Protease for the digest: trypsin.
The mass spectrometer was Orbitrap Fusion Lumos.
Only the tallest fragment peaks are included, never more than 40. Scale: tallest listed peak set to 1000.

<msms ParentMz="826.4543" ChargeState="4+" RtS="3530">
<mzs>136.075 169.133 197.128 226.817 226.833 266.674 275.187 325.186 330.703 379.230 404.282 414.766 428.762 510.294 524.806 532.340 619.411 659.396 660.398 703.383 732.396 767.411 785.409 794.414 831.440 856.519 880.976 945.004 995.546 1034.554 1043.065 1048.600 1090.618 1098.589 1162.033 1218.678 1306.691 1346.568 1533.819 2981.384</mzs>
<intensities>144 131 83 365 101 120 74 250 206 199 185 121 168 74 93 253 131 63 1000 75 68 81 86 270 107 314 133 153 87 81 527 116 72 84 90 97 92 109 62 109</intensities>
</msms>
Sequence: (+304.21)-VQQPVYAQPVQVQQVEEPK(+304.21)ENTR
Estimated confidence: 0.99
Modifications: a TMTpro tag on the N-terminus and a TMTpro tag on K19; Molecular formula: C133[13C]14H238N36[15N]4O45; Calculated mass: 3301.7916 Da; Share of listed intensity explained: 63%; Bond coverage: 13 of 22; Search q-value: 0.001; Source protein: Outer membrane protein beta-barrel domain-containing protein (Bd1542, Q6MMT1); Organism: Bdellovibrio bacteriovorus; Precursor neutral mass: 3301.788 Da; Termini: one end was not made by the enzyme; Residues whose order the peaks leave open: P4-V5, Y6-A7, P9-V10, P18-R23
Interpreted peaks: 1048.60 (y6), 524.81 (y6++), 1306.69 (y8), 703.38 (y9++), 1533.82 (y10), 767.41 (y10++), 831.44 (y11++), 880.98 (y12++), 945.00 (y13++), 1043.07 (y15++), 404.28 (b1), 532.34 (b2), 660.40 (b3), 856.52 (b5), 1090.62 (b7), 1218.68 (b8), 1034.55 (y15-NH3++), 1098.59 (y16-NH3++), 169.13 (internal PV-CO), 197.13 (internal PV), 325.19 (internal QPV), 136.08 (Y immonium)